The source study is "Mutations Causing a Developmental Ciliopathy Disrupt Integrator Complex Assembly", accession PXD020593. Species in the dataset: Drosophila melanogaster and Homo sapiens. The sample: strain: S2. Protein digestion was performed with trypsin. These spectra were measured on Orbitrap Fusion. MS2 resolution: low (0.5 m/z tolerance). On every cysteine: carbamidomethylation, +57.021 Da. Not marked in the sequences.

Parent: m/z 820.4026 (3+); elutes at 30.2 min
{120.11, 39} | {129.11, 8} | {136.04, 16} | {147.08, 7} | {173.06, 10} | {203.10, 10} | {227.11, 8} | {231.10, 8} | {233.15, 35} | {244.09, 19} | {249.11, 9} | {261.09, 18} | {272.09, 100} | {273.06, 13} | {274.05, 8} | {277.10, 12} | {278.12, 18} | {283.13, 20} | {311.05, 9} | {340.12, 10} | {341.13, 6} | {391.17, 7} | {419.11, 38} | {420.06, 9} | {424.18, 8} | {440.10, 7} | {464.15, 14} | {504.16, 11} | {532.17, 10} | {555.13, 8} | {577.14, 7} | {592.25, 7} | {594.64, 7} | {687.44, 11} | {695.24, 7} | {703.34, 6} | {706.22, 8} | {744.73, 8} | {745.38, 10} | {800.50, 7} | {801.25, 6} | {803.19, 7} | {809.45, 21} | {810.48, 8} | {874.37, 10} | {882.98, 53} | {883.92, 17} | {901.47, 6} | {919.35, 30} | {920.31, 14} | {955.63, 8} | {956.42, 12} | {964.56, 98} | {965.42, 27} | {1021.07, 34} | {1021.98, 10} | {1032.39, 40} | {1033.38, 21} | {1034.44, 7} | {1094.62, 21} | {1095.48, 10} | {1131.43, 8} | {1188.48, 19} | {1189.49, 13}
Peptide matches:
- DGVFIYFEDNAGVIVNNKGEMK (probable, 85%)
- DGVFLYFEDNAGVIVNNKGEMK (outside chance, 10%)
Modified residues: none; Mass error: +0.9 ppm; Share of listed intensity explained: 71%; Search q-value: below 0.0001; Measured neutral mass: 2458.186 Da
Matched peaks, assuming the first: 120.11 [immonium F] | 129.11 [y1-H2O+] | 136.04 [immonium Y] | 147.08 [y1+] | 173.06 [b2+] | 244.09 [a3+] | 261.09 [y2-NH3+] | 272.09 [b3+] | 278.12 [y2+] | 419.11 [b4+] | 420.06 [b4+ isotope] | 464.15 [y4+] | 532.17 [b5+] | 592.25 [y5+] | 594.64 [y11++] | 687.44 [y13++] | 695.24 [b6+] | 706.22 [y6+] | 744.73 [y14++] | 800.50 [y15-H2O++] | 809.45 [y15++] | 874.37 [y16-NH3++ or y16-H2O++] | 882.98 [y16++] | 901.47 [y8-H2O+] | 919.35 [y8+] | 920.31 [y8+ isotope] | 955.63 [y17-H2O++] | 964.56 [y17++] | 1021.07 [y18++] | 1032.39 [y9+] | 1033.38 [y9+ isotope] | 1094.62 [y19++] | 1131.43 [y10+] | 1188.48 [y11+] | 1189.49 [y11+ isotope]